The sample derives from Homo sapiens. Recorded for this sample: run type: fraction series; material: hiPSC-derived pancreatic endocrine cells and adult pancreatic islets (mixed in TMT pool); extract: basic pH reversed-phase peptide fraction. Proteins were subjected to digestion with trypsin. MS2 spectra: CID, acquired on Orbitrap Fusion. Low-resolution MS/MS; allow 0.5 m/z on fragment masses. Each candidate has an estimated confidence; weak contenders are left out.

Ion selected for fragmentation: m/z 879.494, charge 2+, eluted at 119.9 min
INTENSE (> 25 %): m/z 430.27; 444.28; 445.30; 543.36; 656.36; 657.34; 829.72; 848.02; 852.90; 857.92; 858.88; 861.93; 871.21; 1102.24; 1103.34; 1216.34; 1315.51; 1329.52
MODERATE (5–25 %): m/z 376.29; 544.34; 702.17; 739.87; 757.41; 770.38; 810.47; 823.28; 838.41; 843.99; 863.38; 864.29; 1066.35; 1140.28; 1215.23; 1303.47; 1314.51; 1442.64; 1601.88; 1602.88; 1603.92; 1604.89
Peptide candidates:
  [TMT6plex]-SILLNC[Carbamidomethyl]ATPDAVVR | firm
Modified residues: a TMT 6/10/11-plex tag on the N-terminus and carbamidomethylation on C6
Molecular formula: C73[13C]4H133N20[15N]O23S
Backbone bonds with an ion: 6 of 13
Protein match: E3 ubiquitin-protein ligase RNF213 (RNF213, Q63HN8)
Location: 3256-3269
Observed mass: 1756.973 Da
Stretches of unproven order: S1-I2, C6-A7, T8-D10, A11-R14
Peak annotations: precursor-NH3++ 871.21 | y4 444.28 | y6 or b4 656.36 | y10 1102.24 | b3 543.36 | b2 430.27 | b10 1314.51 | y8-H2O 810.47 | b5 770.38 | y7 757.41 | b3 isotope 544.34